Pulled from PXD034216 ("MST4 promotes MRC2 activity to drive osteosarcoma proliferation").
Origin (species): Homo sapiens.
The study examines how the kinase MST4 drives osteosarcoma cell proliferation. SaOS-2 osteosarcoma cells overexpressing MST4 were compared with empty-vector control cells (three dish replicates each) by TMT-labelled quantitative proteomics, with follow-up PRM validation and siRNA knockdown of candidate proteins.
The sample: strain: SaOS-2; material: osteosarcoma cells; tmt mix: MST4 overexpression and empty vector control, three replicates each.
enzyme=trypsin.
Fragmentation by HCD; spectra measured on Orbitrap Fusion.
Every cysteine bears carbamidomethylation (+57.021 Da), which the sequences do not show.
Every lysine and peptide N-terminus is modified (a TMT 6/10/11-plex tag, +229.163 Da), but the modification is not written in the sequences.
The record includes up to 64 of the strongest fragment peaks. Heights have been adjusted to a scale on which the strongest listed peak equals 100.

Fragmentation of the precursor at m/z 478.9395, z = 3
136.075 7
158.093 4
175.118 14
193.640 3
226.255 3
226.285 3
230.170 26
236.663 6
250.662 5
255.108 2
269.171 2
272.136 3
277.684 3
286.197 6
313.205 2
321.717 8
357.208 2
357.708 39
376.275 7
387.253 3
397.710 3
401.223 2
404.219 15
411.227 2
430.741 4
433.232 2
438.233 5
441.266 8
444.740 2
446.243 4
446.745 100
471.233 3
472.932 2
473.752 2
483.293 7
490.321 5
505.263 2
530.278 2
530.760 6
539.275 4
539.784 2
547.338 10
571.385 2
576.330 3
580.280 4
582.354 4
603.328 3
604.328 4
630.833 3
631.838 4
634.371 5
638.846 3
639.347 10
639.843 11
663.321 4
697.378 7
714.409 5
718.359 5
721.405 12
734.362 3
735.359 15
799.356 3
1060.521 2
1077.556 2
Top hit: RNVDSSGNK - 99%
Modifications: only the fixed ones
Elemental formula: C53[13C]8H105N17[15N]2O20
Theoretical neutral mass: 1433.7992 Da
Error: -1.8 ppm
Share of listed intensity explained: 32%
Bond coverage: 7 of 8
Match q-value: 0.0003
Source protein: Scaffold attachment factor B1 (SAFB, Q15424)
Protein positions: 46-54
Order taken from the database: V3-D4
Fragment matches: 193.640 b1++; 230.170 tag ion; 250.662 b2++; 357.708 b4++; 376.275 y1+; 401.223 b5++; 444.740 b6++; 472.932 precursor-H2O+++; 483.293 b2-NH3+; 490.321 y2+; 530.278 b8++; 547.338 y3+; 571.385 a3+; 582.354 b3-NH3+; 634.371 y4+; 697.378 b4-NH3+; 714.409 b4+; 721.405 y5+